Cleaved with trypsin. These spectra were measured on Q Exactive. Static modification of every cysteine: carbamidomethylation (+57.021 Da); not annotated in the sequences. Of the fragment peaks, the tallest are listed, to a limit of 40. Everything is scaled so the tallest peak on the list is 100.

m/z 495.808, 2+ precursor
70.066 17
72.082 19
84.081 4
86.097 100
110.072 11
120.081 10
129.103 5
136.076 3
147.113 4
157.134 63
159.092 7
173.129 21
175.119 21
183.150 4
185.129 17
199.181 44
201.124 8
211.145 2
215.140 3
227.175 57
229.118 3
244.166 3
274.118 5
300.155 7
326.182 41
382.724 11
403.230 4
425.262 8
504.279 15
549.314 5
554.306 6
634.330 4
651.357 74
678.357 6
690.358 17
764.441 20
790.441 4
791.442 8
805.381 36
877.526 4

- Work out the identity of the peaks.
  y1+ at 175.119, y3+ at 425.262, y4+ at 554.306, y5+ at 651.357, y5++ at 326.182, y6+ at 764.441, y6++ at 382.724, y7+ at 877.526, b2+ at 227.175, y5-NH3+ at 634.330, a2+ at 199.181, int LP-CO at 183.150, int LP at 211.145, Imm-P at 70.066, Imm-L/I at 86.097, Imm-H at 110.072

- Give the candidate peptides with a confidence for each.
  LLLPELHR
P(correct): 99%

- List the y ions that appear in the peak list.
  y1, y3, y4, y5, y6 and y7.

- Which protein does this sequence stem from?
  Formylmethanofuran dehydrogenase subunit A (LMG27198_18090, A0A9W6GTI8, Methylocystis echinoides), residues 71 to 78; the same sequence is also encoded elsewhere (other genes: 4).

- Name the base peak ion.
  Identity of m/z 86.097: Imm-L/I - the immonium ion of leucine or isoleucine.

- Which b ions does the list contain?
  b2.